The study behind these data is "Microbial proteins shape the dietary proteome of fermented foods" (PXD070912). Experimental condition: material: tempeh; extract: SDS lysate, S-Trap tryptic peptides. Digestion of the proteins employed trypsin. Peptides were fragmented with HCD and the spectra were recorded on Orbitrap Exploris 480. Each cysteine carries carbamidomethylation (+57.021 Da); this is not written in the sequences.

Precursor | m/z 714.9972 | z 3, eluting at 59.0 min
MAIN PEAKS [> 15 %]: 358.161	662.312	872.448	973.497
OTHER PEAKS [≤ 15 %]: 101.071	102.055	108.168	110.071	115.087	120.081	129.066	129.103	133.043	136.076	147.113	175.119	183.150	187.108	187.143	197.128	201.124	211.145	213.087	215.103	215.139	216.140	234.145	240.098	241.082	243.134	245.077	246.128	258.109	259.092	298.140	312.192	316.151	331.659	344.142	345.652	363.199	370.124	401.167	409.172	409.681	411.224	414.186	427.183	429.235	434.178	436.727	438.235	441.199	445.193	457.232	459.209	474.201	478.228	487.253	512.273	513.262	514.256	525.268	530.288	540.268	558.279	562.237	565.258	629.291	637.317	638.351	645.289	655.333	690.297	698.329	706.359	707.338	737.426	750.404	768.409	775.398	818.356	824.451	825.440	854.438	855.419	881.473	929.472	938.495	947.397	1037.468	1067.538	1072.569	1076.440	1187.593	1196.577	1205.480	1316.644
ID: (pyro)-QGQHQQQEEEGGSVLSGFSK
Est. probability: 99%
PTMs: cyclisation to pyroglutamate on the N-terminus | Molecular formula: C89H135N27O35 | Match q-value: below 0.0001 | Precursor neutral mass: 2141.970 Da | Residues the ladder does not order: Q1-H4, G17-F18
Fragment matches: [(363.199, "y3-H2O"), (102.055, "imm E"), (129.103, "y1-H2O"), (638.351, "y6"), (938.495, "y10"), (690.297, "b6"), (818.356, "b7"), (525.268, "y5"), (947.397, "b8"), (1076.440, "b9"), (101.071, "imm Q"), (1067.538, "y11"), (120.081, "imm F"), (881.473, "y9"), (737.426, "y7"), (562.237, "b5"), (474.201, "b8^2+"), (824.451, "y8"), (438.235, "y4"), (110.071, "imm H"), (234.145, "y2"), (409.681, "b7^2+"), (147.113, "y1"), (401.167, "b7-NH3^2+"), (345.652, "b6^2+"), (1205.480, "b10"), (1196.577, "y12"), (434.178, "b4")]
Further peaks fit a co-eluting peptide: IEDVTPIPSDSTR [z=2] - y1 175.119, b2 243.134, b3 358.161, b4 457.232, y4 478.228, b5 558.279, y5 565.258, b6 655.333, y6 662.312, b7 768.409, y7 775.398, y8 872.448, y9 973.497, y10 1072.569, y11 1187.593